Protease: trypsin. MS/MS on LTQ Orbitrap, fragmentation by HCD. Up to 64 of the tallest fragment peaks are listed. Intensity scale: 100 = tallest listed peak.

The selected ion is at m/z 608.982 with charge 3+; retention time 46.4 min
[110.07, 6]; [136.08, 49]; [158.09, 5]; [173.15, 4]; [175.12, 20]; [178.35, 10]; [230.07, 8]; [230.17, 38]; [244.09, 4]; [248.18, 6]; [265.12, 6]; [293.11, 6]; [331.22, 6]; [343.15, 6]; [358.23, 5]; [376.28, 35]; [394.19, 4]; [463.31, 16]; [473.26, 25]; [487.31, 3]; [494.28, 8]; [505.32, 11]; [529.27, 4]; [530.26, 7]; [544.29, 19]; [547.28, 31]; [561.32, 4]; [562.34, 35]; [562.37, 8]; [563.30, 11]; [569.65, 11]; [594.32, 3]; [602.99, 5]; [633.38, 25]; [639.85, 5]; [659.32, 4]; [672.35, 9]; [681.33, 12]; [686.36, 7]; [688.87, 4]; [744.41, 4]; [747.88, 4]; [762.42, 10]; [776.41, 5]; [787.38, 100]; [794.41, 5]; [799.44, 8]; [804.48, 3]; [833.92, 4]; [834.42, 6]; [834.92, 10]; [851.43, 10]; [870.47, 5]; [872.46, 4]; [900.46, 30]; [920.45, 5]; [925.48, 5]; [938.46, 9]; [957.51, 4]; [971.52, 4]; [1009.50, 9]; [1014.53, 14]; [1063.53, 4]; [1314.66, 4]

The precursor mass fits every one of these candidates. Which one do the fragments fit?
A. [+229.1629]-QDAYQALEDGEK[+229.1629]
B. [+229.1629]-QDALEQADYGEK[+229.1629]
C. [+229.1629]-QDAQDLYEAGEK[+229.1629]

Answer: C ([+229.1629]-QDAQDLYEAGEK[+229.1629]).

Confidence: confident
Explained peaks: 136.08 (imm. Y) | 230.17 (cleaved tag) | 244.09 (internal QD) | 265.12 (internal YE-28) | 293.11 (internal YE) | 358.23 (b1) | 376.28 (y1) | 473.26 (b2) | 487.31 (y2-18) | 505.32 (y2) | 544.29 (b3) | 562.34 (y3) | 633.38 (y4) | 672.35 (b4) | 744.41 (y5-18) | 762.42 (y5) | 787.38 (b5) | 872.46 (a6) | 900.46 (b6) | 925.48 (y6) | 1063.53 (b7)